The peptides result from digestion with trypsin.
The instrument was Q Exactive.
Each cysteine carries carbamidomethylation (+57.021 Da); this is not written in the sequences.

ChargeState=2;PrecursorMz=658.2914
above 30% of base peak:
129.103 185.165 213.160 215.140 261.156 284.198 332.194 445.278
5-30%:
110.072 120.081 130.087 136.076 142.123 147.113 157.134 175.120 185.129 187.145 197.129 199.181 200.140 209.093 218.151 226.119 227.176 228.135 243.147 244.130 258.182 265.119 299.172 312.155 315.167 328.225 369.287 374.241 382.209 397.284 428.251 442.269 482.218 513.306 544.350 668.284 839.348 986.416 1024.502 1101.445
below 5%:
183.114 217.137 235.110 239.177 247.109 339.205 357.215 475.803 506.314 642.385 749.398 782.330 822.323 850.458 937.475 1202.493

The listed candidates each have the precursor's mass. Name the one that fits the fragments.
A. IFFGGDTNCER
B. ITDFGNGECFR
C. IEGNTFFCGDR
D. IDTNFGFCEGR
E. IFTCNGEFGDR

Answer: B
Matches among the b and y ions: 3 for A, 9 for B, 2 for C, 4 for D and 3 for E.

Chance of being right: 99%
Assigned peaks: 215.140 [b2+], 187.145 [a2+], 839.348 [y7+], 120.081 [imm. F], 175.120 [y1+], 1101.445 [y9+], 986.416 [y8+], 668.284 [y5+], 482.218 [y3+], 197.129 [b2-H2O+], 312.155 [b3-H2O+], 822.323 [y7-NH3+], 782.330 [y6+], 1202.493 [y10+]